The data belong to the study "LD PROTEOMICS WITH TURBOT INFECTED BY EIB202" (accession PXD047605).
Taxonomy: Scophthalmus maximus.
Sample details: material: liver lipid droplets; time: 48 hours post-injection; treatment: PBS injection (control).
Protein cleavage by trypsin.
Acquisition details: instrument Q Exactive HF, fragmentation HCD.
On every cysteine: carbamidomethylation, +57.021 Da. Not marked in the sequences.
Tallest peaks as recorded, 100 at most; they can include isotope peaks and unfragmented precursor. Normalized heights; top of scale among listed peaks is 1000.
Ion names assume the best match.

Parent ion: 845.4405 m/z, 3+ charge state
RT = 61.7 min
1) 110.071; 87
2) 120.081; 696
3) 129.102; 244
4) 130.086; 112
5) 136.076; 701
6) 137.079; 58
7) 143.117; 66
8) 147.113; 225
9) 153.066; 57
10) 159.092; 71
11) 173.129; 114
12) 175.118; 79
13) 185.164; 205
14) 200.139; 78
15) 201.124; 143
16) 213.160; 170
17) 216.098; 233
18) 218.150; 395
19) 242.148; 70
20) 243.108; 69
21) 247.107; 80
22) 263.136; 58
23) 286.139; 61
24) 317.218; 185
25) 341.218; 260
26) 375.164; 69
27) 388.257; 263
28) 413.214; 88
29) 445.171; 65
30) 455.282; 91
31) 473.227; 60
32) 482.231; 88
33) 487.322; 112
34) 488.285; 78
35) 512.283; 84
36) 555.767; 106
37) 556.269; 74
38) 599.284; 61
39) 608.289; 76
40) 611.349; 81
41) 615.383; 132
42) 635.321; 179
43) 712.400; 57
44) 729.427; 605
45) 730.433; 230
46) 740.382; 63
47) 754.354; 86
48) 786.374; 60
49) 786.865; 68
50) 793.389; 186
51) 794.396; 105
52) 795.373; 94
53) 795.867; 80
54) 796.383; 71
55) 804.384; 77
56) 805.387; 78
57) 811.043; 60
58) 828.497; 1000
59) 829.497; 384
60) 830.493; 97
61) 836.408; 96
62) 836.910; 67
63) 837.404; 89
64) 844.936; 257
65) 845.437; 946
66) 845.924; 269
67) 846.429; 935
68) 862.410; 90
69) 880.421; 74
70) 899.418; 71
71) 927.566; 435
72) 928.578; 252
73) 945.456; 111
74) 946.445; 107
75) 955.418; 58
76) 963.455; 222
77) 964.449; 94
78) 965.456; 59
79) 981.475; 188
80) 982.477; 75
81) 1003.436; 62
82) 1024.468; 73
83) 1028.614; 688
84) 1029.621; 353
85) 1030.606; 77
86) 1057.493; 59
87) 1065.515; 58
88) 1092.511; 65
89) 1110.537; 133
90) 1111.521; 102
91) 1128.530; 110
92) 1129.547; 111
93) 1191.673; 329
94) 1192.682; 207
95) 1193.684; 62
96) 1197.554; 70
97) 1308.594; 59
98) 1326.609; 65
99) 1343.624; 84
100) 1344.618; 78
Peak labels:
147.113 → y_1+
218.150 → y_2+
317.218 → y_3+
388.257 → y_4+
487.322 → y_5+
615.383 → y_6+
729.427 → y_7+
828.497 → y_8+
927.566 → y_9+
1028.614 → y_10+
1191.673 → y_11+
213.160 → b_2+
341.218 → b_3+
488.285 → b_4+
635.321 → b_5+
793.389 → b_7+
880.421 → b_8+
981.475 → b_9+
1128.530 → b_10+
1343.624 → b_12+
129.102 → y_1-H2O+
130.086 → y_1-NH3+
200.139 → y_2-H2O+
201.124 → y_2-NH3+
712.400 → y_7-NH3+
862.410 → b_8-H2O+
963.455 → b_9-H2O+
1110.537 → b_10-H2O+
1111.521 → b_10-NH3+
1197.554 → b_11-H2O+
1326.609 → b_12-NH3+
185.164 → a_2+
845.437 → precursor+++
216.098 → SQ internal
242.148 → LQ internal
243.108 → NQ internal
413.214 → NQVA internal
120.081 → immonium F
136.076 → immonium Y
137.079 → immonium Y iso1
730.433 → y_7+ iso1
794.396 → b_7+ iso1
829.497 → y_8+ iso1
928.578 → y_9+ iso1
982.477 → b_9+ iso1
1029.621 → y_10+ iso1
1192.682 → y_11+ iso1
1193.684 → y_11+ iso2
1344.618 → b_12+ iso1
What it could be: {"VLQFM[+15.9949]GTSTFSQYTVVNQVAVAK": 0.99}
Calculated monoisotopic mass: 2533.2887 Da
Precursor error: +4.3 ppm
Bond coverage: 19 of 22
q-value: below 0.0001
Order not shown by the fragments: V1-L2, G6-T7, S11-Q12